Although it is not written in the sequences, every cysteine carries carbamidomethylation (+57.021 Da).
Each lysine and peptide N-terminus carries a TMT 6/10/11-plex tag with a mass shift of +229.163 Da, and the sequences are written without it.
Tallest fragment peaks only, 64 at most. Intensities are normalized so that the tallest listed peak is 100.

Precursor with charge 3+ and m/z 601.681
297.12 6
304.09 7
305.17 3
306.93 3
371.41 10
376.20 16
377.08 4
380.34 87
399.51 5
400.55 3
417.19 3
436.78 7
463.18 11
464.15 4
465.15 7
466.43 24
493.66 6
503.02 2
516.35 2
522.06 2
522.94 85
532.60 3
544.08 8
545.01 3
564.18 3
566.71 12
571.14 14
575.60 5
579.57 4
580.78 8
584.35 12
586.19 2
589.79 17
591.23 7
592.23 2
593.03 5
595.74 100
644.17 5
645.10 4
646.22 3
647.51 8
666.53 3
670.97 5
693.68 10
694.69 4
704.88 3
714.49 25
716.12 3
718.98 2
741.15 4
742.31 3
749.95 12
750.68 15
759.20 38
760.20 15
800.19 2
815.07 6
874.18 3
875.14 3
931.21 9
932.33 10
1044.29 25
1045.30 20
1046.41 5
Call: M[Oxidation]GAVPVMIPAQSK (95%)
Mods: oxidation on M1
Molecular formula: C74[13C]8H141N17[15N]2O21S2
Theoretical neutral mass: 1802.0200 Da
Intensity explained: 65%
Bond coverage: 6 of 12
Organism: Mus musculus
Measured neutral mass: 1802.021 Da
Assigned peaks: 376.20 (y1), 380.34 (y5++), 436.78 (y6++), 463.18 (y2), 464.15 (y2 isotope), 466.43 (b7++), 522.94 (b8++), 571.14 (b9++), 586.19 (b4-H2O), 595.74 (precursor-H2O+++), 644.17 (y4-H2O), 714.49 (b12++), 759.20 (y5), 760.20 (y5 isotope), 800.19 (b6), 931.21 (b7), 1044.29 (b8), 1045.30 (b8 isotope)

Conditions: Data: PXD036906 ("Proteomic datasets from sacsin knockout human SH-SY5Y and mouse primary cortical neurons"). The sample was taken from Mus musculus. Peptides were generated by digestion with trypsin. How were the ions fragmented? By CID. Fragment masses are of low resolution, good to about 0.5 m/z.